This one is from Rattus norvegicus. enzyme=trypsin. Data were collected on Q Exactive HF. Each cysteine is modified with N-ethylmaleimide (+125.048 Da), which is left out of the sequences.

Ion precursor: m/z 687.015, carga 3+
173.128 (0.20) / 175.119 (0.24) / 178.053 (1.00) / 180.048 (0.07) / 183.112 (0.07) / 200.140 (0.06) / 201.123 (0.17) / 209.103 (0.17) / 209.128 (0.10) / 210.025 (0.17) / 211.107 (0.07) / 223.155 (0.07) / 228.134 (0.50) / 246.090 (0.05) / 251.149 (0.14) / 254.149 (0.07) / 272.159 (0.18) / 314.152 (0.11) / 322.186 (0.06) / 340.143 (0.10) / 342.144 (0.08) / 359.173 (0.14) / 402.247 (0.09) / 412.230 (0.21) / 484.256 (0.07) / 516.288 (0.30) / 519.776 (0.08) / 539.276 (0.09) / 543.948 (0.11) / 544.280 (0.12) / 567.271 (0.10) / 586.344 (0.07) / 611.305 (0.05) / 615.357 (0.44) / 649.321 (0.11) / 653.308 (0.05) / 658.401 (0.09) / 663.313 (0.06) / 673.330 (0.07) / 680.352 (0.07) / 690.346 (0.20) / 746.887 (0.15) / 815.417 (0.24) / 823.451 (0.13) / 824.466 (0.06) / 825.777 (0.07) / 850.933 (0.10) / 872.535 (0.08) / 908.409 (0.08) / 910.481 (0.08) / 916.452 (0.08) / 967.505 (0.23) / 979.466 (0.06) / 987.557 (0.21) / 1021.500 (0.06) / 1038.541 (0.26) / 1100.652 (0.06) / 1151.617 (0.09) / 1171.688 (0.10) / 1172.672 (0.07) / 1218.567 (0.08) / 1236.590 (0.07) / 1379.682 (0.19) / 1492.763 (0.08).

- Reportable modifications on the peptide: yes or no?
  The answer is no.

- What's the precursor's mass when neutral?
  Subtract 1.00728 from the m/z and multiply the result by 3: 2058.023 Da.

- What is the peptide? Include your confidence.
  INMAHLCIAGSHAVNGVAR
Confidence in the match: almost certain, 99%
Close rivals: none in contention

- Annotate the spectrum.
  228.13 [b2+], 615.36 [y6+], 516.29 [y5+], 1038.54 [y11+], 175.12 [y1+], 815.42 [y15++], 967.51 [y10+], 412.23 [y8++], 690.35 [y13++], 1379.68 [y13+], 209.10 [internal AH], 746.89 [y14++], 251.15 [internal HL], 359.17 [b3+], 823.45 [y8+], 649.32 [y18+++], 567.27 [b5+], 340.14 [internal MAH], 850.93 [y16++], 1151.62 [y12+], 402.25 [y4+], 539.28 [a5+], 1218.57 [b11-H2O+], 519.78 [y11++], 910.48 [y9+], 916.45 [y17++], 1492.76 [y14+], 908.41 [b7+], 342.14 [b3-NH3+], 1236.59 [b11+], 211.11 [b2-NH3+], 223.16 [internal HL-CO], 680.35 [b6+], 484.26 [y10++], 322.19 [internal AHL], 200.14 [a2+], 1021.50 [b8+], 246.09 [internal NM], 611.31 [y17+++]